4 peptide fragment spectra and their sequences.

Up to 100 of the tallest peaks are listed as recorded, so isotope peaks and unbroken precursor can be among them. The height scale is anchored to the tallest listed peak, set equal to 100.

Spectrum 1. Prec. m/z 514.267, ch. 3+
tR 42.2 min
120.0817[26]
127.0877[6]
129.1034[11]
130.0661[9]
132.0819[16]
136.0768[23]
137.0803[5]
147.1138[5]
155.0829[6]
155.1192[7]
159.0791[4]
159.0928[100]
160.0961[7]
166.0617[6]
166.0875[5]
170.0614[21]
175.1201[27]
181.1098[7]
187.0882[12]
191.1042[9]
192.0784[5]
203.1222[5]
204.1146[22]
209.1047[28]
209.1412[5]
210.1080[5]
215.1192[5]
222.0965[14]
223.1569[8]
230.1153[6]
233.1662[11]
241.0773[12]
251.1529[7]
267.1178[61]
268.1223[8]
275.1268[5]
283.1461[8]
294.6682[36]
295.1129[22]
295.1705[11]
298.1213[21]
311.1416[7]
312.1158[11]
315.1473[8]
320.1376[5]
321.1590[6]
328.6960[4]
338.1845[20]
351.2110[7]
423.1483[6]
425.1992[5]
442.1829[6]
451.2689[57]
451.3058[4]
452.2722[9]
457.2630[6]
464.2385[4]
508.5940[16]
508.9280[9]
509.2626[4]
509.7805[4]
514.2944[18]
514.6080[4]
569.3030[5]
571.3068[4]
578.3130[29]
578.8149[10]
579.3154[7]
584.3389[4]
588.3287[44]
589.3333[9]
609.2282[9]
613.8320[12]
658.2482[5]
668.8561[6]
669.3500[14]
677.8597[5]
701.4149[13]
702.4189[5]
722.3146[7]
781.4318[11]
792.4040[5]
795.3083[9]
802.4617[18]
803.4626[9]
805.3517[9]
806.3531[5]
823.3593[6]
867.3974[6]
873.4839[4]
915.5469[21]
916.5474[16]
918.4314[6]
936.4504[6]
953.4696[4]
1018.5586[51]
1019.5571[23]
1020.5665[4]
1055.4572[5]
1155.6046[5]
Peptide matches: {"WQAHCLTLHIYR": 0.99}
Neutral mass: 1539.779 Da
Order taken from the database: none
Assignments: 136.08 [immonium Y]; 137.08 [immonium Y isotope]; 159.09 [immonium W]; 160.10 [immonium W isotope]; 175.12 [y1]; 181.11 [AH-CO internal]; 209.10 [AH internal]; 210.11 [AH internal isotope]; 223.16 [LH-CO internal]; 241.08 [HC internal]; 251.15 [LH internal]; 294.67 [y4^2]; 295.17 [y4^2 isotope]; 298.12 [b2-NH3]; 312.12 [AHC internal]; 315.15 [b2]; 321.16 [y2-NH3]; 338.18 [y2]; 351.21 [y5^2]; 425.20 [AHCL internal]; 451.27 [y3]; 452.27 [y3 isotope]; 508.59 [prec-NH3^3]; 508.93 [prec-NH3^3 isotope]; 509.26 [prec-NH3^3 2nd isotope]; 509.78 [y8^2]; 569.30 [y9-H2O^2]; 571.31 [y4-NH3]; 578.31 [y9^2]; 578.81 [y9^2 isotope]; 579.32 [y9^2 2nd isotope]; 588.33 [y4]; 589.33 [y4 isotope]; 609.23 [b5-NH3]; 613.83 [y10^2]; 668.86 [y11-H2O^2]; 669.35 [y11-NH3^2]; 677.86 [y11^2]; 701.41 [y5]; 702.42 [y5 isotope]; 722.31 [b6-NH3]; 802.46 [y6]; 803.46 [y6 isotope]; 823.36 [b7-NH3]; 915.55 [y7]; 916.55 [y7 isotope]; 936.45 [b8-NH3]; 953.47 [b8]; 1018.56 [y8]; 1019.56 [y8 isotope]; 1020.57 [y8 2nd isotope]

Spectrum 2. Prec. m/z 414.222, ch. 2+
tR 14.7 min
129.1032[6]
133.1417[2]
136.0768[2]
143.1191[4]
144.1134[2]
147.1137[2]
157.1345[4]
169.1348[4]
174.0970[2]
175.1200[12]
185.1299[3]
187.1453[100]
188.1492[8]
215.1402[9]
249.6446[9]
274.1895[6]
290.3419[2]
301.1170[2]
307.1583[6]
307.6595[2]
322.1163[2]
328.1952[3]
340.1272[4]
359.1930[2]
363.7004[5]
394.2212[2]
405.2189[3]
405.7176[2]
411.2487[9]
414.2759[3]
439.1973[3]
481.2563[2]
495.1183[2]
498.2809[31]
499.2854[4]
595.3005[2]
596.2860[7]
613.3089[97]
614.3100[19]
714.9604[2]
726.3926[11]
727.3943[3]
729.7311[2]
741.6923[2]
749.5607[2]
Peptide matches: {"TLDSHVR": 0.99}
Neutral mass: 826.429 Da
Peptide ends: one end was not made by the enzyme
Order taken from the database: none
Assignments: 175.12 [y1]; 187.15 [a2]; 188.15 [a2 isotope]; 215.14 [b2]; 249.64 [y4^2]; 274.19 [y2]; 307.16 [y5^2]; 307.66 [y5^2 isotope]; 322.12 [DSH-H2O internal]; 340.13 [DSH internal]; 363.70 [y6^2]; 394.22 [y3-NH3]; 405.22 [prec-H2O^2]; 405.72 [prec-H2O^2 isotope]; 411.25 [y3]; 439.20 [DSHV internal]; 481.26 [y4-NH3]; 498.28 [y4]; 499.29 [y4 isotope]; 595.30 [y5-H2O]; 596.29 [y5-NH3]; 613.31 [y5]; 614.31 [y5 isotope]; 726.39 [y6]; 727.39 [y6 isotope]

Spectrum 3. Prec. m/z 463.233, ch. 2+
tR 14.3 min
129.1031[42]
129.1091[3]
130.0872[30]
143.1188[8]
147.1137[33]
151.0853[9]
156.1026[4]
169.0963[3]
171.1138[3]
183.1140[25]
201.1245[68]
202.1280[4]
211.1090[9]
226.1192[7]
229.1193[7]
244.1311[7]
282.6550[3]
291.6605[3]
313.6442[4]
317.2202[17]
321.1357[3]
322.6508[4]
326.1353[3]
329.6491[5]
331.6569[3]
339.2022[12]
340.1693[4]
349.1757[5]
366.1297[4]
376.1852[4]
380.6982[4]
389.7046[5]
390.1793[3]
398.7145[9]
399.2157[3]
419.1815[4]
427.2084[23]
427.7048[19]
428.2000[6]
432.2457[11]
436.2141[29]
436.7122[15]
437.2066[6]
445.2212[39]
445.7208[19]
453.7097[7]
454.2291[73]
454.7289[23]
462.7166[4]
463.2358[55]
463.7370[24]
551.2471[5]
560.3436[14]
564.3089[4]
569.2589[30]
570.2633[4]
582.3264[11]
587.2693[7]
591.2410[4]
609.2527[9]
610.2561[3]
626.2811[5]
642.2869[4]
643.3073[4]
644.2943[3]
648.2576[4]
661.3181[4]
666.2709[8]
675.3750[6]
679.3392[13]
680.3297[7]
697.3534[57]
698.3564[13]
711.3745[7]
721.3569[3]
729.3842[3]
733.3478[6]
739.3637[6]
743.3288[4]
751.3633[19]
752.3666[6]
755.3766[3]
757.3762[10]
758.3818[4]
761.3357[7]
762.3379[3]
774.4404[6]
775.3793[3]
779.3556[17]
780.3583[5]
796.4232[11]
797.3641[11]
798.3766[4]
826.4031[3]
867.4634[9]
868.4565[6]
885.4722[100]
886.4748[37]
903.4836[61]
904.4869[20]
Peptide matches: {"EVDKDGLK with a sodium ion in place of a proton (+21.982 Da); the site is not settled": 0.90}
Neutral mass: 924.451 Da
Assignments: 129.10 [y1-H2O]; 130.09 [y1-NH3]; 147.11 [y1]; 201.12 [a2]; 202.13 [a2 isotope]; 211.11 [b2-H2O]; 229.12 [b2]; 317.22 [y3]; 349.18 [y6^2]; 366.13 [b3]; 389.70 [y7-H2O^2]; 390.18 [b7^2]; 398.71 [y7^2]; 399.22 [y7^2 isotope]; 432.25 [y4]; 454.23 [prec-H2O^2]; 454.73 [prec-H2O^2 isotope]; 463.24 [prec^2]; 463.74 [prec^2 isotope]; 560.34 [y5]; 591.24 [b5-H2O]; 609.25 [b5]; 610.26 [b5 isotope]; 648.26 [b6-H2O]; 666.27 [b6]; 679.34 [y6-H2O]; 680.33 [y6-NH3]; 697.35 [y6]; 698.36 [y6 isotope]; 751.36 [a7]; 752.37 [a7 isotope]; 779.36 [b7]; 780.36 [b7 isotope]; 796.42 [y7]

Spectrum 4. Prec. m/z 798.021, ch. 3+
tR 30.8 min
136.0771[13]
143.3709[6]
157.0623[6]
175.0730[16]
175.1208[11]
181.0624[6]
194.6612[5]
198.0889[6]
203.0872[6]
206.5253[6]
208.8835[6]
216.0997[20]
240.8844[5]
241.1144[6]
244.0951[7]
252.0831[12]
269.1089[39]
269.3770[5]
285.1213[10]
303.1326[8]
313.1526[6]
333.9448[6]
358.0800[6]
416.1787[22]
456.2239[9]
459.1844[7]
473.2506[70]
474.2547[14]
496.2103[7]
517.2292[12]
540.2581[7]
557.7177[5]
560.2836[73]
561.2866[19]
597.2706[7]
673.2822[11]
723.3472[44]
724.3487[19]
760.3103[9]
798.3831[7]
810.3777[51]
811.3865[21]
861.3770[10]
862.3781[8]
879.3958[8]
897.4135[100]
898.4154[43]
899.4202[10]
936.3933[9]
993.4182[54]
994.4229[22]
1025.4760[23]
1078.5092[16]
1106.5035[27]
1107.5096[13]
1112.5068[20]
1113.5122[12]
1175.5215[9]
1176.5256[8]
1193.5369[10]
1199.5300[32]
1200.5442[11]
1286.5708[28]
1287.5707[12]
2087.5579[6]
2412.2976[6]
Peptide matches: {"MHFTSSSTGGLSSSQSSYSPSNR": 0.99}
Neutral mass: 2391.041 Da
Peptide ends: one end was not made by the enzyme
Order taken from the database: M1-H2, S5-G9, P20-N22
Assignments: 136.08 [immonium Y]; 157.06 [SS-H2O internal]; 175.07 [SS internal]; 175.12 [y1]; 198.09 [SQ-H2O internal]; 216.10 [SQ internal]; 241.11 [a2]; 269.11 [b2]; 285.12 [SSQ-H2O internal]; 303.13 [SSQ internal]; 416.18 [b3]; 456.22 [y4-NH3]; 473.25 [y4]; 474.25 [y4 isotope]; 517.23 [b4]; 560.28 [y5]; 561.29 [y5 isotope]; 597.27 [b12^2]; 673.28 [b6-H2O]; 723.35 [y6]; 724.35 [y6 isotope]; 760.31 [b7-H2O]; 810.38 [y7]; 811.39 [y7 isotope]; 879.40 [y8-H2O]; 897.41 [y8]; 898.42 [y8 isotope]; 899.42 [y8 2nd isotope]; 936.39 [b9]; 993.42 [b10]; 994.42 [b10 isotope]; 1025.48 [y9]; 1078.51 [a11]; 1106.50 [b11]; 1107.51 [b11 isotope]; 1112.51 [y10]; 1113.51 [y10 isotope]; 1175.52 [b12-H2O]; 1176.53 [b12-H2O isotope]; 1193.54 [b12]; 1199.53 [y11]; 1286.57 [y12]; 1287.57 [y12 isotope]

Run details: The protein sample was treated with trypsin for digestion. Instrument: Orbitrap Exploris 480; fragmentation: HCD.